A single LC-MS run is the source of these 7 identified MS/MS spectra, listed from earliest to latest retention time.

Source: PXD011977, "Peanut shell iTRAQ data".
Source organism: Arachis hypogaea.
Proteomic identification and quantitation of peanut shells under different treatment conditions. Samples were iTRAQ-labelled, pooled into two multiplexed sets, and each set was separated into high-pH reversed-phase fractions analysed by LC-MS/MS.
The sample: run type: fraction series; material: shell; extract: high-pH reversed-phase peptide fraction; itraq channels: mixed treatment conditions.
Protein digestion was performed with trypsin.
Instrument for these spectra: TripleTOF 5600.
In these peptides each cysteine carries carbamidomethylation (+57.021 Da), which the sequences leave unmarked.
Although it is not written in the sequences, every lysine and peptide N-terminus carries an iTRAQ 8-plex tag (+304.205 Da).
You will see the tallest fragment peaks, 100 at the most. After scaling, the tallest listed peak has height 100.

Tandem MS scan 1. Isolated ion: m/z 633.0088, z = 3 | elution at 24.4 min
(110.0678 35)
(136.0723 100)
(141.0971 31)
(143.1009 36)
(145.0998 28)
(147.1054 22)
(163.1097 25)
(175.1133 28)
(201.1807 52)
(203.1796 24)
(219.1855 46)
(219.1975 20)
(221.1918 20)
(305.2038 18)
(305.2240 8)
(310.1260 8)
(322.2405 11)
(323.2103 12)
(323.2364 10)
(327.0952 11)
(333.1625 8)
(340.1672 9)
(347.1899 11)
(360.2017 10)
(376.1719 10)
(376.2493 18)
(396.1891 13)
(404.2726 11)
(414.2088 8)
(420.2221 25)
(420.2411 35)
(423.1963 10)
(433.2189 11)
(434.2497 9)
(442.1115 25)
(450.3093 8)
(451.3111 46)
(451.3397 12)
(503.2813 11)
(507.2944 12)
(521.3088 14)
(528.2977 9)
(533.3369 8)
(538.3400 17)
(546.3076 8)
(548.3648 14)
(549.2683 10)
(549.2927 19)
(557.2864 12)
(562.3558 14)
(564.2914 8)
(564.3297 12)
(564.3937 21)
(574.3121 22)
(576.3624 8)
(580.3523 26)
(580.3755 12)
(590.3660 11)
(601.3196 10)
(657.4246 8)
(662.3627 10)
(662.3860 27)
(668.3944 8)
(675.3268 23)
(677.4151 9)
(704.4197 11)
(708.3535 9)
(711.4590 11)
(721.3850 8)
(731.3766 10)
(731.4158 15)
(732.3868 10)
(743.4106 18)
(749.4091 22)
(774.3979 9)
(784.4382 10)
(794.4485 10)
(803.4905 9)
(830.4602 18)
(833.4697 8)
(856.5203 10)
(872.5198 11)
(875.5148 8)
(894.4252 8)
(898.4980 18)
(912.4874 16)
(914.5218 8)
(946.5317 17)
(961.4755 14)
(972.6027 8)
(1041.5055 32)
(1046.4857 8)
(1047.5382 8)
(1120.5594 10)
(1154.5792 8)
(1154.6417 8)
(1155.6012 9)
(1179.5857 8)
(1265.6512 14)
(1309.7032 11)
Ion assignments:
ion	m/z
b1	420.2411
y1	451.3111
b2	549.2927
y2-H2O	562.3558
y2	580.3523
b3	662.3627
b4-H2O	731.3766
y3	743.4106
b4	749.4091
y4	856.5203
b6	1041.5055
b7	1154.5792
Top hit: DELSYELYEK
Assignment confidence: 0.99

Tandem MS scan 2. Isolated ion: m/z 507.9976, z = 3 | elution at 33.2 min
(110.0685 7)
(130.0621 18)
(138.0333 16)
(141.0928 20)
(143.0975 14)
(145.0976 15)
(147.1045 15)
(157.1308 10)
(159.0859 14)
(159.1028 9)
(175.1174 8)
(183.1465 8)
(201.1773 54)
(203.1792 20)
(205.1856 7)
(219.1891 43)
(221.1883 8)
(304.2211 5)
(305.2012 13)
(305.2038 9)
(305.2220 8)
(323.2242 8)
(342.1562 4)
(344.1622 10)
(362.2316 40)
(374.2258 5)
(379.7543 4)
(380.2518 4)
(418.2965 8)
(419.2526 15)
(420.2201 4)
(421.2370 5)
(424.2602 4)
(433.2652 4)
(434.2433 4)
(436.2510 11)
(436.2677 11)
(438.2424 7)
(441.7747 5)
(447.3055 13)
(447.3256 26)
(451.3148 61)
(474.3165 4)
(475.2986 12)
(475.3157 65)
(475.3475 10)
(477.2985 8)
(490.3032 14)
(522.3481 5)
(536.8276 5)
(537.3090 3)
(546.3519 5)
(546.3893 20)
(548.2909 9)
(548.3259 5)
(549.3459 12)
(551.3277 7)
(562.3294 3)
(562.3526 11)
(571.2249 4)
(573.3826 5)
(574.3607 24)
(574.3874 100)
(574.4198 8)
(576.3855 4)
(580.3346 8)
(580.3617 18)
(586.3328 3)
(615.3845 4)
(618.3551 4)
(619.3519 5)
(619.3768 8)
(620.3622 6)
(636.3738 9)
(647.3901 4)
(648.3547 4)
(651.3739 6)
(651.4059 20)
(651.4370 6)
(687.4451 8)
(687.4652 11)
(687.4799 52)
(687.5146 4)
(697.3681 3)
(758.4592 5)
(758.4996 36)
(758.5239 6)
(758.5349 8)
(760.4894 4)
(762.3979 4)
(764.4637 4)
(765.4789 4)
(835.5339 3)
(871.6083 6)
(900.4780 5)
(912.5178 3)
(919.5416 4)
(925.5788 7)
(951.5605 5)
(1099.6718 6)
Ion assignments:
ion	m/z
b1	362.2316
y4-NH3 2+	374.2258
a2	447.3256
y1	451.3148
b2	475.3157
a3	546.3893
y2-H2O	562.3526
b3	574.3874
y2	580.3617
y3	651.4059
b4	687.4652
b5	758.4996
y5	835.5339
b6	871.6083
Top hit: GLVLALAEK
Assignment confidence: 0.99

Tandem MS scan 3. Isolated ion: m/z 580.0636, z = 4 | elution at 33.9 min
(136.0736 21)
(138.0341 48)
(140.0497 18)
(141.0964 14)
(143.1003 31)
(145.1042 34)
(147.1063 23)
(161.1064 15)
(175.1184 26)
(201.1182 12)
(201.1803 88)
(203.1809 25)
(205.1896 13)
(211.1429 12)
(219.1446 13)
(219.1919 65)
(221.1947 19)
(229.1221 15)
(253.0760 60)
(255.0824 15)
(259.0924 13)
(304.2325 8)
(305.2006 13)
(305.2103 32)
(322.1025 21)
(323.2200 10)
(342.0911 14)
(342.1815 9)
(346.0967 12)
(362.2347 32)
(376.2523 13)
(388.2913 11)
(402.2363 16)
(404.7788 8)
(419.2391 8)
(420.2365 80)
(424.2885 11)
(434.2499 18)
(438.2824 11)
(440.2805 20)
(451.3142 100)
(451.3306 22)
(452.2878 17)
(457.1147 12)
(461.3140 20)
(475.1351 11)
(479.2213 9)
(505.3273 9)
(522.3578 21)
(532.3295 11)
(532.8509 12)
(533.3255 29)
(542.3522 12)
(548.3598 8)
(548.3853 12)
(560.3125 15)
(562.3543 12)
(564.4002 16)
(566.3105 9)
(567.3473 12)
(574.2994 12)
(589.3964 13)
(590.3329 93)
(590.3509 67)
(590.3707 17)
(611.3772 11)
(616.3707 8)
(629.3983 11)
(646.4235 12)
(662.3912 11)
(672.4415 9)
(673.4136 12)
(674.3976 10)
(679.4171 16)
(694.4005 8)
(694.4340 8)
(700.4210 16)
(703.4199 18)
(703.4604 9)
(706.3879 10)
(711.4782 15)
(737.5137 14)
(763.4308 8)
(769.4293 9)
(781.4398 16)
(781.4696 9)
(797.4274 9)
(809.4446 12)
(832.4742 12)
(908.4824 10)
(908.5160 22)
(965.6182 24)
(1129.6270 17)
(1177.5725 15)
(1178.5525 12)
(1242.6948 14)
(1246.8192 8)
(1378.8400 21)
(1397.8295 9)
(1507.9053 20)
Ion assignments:
ion	m/z
b1	420.2365
y1	451.3142
int. EDDD	475.1351
a2	505.3273
y2	522.3578
b2	533.3255
a3	562.3543
b3	590.3509
y4	694.4005
b4	703.4199
y5-H2O	763.4308
y5	781.4398
b5	832.4742
b8	1177.5725
Top hit: DLGIEDDDIFVSDGAK
Assignment confidence: 0.99

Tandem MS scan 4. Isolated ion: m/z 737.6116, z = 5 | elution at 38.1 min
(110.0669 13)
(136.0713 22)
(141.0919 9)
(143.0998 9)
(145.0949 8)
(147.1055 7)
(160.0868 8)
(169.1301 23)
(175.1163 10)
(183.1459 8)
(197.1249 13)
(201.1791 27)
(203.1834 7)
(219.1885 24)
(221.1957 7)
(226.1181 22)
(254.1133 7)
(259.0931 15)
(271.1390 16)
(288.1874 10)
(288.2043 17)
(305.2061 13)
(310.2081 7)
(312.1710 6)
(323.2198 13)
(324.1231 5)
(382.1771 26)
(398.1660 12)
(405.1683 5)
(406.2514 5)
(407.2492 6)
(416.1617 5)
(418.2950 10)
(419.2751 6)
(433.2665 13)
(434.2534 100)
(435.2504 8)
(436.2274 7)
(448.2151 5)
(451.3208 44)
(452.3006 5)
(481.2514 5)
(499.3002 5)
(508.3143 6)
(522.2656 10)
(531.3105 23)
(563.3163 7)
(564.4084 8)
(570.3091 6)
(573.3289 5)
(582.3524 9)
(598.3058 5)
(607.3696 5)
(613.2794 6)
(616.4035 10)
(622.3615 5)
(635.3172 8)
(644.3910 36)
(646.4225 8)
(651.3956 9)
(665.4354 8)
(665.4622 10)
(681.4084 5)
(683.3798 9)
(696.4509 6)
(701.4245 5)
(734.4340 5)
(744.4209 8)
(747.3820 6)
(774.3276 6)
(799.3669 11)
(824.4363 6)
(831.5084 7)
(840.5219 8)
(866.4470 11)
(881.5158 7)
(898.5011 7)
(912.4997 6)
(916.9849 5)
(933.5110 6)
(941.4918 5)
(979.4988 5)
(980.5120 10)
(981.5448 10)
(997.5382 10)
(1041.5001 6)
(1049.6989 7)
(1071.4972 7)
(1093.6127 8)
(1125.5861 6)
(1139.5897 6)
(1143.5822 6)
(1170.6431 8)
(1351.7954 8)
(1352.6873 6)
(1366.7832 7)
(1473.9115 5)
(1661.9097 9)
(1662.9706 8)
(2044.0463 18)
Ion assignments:
ion	m/z
b1	434.2534
y1	451.3208
int. PVLPT	508.3143
b2	531.3105
y2	564.4084
int. PTVHY	598.3058
int. PTNYH	613.2794
a3	616.4035
b3	644.3910
y3	665.4622
b5	840.5219
b13 2+	898.5011
y12	1661.9097
Top hit: EPIPVLPTVHYNMGGIPTNYHGEVVTIK
Assignment confidence: 0.90

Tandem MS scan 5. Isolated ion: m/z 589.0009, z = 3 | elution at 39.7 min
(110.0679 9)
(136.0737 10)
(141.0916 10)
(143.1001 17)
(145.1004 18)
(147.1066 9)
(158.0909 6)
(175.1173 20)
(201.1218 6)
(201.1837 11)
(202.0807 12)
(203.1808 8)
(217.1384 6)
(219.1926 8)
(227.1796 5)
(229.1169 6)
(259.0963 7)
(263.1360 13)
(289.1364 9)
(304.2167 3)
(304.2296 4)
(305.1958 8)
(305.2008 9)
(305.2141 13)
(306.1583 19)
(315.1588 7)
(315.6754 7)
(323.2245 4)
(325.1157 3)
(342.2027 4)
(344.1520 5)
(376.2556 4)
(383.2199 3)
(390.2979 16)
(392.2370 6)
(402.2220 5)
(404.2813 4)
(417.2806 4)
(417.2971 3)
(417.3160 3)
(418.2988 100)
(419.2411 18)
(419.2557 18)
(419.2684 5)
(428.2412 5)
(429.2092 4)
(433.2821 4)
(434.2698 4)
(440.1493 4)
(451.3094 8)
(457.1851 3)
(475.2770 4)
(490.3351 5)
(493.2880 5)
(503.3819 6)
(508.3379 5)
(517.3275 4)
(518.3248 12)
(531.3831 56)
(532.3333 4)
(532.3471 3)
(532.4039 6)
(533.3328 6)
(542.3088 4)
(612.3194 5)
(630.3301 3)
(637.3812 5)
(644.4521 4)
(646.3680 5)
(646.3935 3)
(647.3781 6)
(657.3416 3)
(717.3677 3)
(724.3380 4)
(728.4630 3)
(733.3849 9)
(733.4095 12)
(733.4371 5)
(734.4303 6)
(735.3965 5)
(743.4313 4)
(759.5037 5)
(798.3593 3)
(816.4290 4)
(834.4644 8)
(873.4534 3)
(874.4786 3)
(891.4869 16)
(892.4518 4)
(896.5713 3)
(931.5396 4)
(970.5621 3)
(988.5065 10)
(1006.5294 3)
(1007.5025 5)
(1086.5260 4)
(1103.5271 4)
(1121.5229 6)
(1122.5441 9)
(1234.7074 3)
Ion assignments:
ion	m/z
y1-NH3	158.0909
y1	175.1173
int. LD-CO	201.1218
int. SN	202.0807
int. LD	229.1169
y2-NH3	289.1364
intact tag	305.2141
y2	306.1583
int. LLD	342.2027
a1	390.2979
y3-NH3	402.2220
b1	418.2988
y3	419.2411
a2	503.3819
b2	531.3831
y4	532.3333
b3	644.4521
y5	646.3680
y6	733.4095
b4	759.5037
y7-H2O	816.4290
y7	834.4644
y8-H2O	873.4534
y8	891.4869
b6	931.5396
y9-H2O	988.5065
y10-H2O	1103.5271
y10	1121.5229
Top hit: ILLDDGTSNILMR
Assignment confidence: 0.99

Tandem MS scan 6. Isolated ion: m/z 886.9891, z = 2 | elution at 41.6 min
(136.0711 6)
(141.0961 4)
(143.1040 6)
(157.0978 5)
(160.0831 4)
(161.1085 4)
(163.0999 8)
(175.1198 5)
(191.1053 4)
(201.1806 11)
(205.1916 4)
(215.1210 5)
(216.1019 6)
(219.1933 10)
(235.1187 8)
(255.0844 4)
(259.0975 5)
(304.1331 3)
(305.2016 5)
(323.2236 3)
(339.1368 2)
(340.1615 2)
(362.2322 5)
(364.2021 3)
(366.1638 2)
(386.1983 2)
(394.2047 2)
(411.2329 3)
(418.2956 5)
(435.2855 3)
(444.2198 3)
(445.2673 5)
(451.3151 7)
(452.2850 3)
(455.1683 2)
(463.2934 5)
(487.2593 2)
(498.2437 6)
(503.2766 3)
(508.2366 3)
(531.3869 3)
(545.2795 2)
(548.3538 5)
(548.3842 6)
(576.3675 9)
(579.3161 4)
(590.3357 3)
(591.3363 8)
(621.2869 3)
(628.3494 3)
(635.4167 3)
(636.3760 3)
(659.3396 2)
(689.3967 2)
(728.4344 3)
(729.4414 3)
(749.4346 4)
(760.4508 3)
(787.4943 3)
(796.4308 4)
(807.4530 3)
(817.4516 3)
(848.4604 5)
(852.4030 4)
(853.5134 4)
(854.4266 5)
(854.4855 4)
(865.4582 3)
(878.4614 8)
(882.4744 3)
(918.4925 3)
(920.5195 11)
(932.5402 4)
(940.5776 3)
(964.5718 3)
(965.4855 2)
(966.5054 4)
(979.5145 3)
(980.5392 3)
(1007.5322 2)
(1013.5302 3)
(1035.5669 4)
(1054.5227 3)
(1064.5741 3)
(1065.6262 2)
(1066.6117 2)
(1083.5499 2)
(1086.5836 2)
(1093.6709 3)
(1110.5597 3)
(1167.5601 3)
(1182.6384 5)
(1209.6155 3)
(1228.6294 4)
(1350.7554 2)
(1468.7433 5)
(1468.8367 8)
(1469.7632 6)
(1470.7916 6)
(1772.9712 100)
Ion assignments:
ion	m/z
y1	175.1198
b1	362.2322
a2	435.2855
b2-H2O	445.2673
y4	579.3161
b3	591.3363
prec-NH3 2+	878.4614
y7	920.5195
b6	966.5054
y8	1035.5669
y9	1182.6384
b10	1470.7916
Top hit: GTQFDLVEYLQR
Assignment confidence: 0.90

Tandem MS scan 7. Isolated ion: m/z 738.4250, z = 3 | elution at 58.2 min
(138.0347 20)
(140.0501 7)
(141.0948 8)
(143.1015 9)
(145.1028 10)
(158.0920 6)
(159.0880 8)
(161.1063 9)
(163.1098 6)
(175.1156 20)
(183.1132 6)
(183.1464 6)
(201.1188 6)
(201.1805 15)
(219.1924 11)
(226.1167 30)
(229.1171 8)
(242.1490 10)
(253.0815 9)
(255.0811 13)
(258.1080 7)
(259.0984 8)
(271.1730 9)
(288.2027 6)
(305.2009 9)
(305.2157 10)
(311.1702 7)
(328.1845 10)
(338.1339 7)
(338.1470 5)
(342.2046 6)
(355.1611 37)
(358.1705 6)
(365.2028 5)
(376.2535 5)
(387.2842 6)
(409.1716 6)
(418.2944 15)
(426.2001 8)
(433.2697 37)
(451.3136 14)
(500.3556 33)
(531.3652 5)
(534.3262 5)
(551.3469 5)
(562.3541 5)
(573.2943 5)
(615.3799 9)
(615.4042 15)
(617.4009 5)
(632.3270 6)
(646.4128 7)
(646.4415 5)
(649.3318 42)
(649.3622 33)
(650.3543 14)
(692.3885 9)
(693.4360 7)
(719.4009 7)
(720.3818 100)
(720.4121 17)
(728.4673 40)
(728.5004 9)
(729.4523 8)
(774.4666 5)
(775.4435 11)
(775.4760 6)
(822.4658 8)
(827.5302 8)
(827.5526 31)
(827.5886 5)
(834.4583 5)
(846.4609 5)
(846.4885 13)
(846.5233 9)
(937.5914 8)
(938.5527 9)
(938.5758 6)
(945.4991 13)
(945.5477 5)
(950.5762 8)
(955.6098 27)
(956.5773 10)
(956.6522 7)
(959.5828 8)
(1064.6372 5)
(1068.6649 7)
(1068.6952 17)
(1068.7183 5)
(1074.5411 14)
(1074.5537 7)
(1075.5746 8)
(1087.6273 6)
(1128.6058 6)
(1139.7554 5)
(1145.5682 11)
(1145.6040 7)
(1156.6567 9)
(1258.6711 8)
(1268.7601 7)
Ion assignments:
ion	m/z
y1-NH3	158.0920
y1	175.1156
y2-NH3	271.1730
y2	288.2027
int. VLD	328.1845
int. LDI	342.2046
int. PQE	355.1611
int. APQE	426.2001
b1	433.2697
y4	500.3556
b2	534.3262
y5	615.3799
b3-NH3	632.3270
a4	692.3885
b4	720.3818
y6	728.4673
y7	827.5302
y8-H2O	937.5914
y8-NH3	938.5758
b6	945.4991
y8	955.6098
y9	1068.6649
b7	1074.5411
b8	1145.5682
b9	1258.6711
y11	1268.7601
Top hit: QTDAPQEALQVLDIVLR
Assignment confidence: 0.99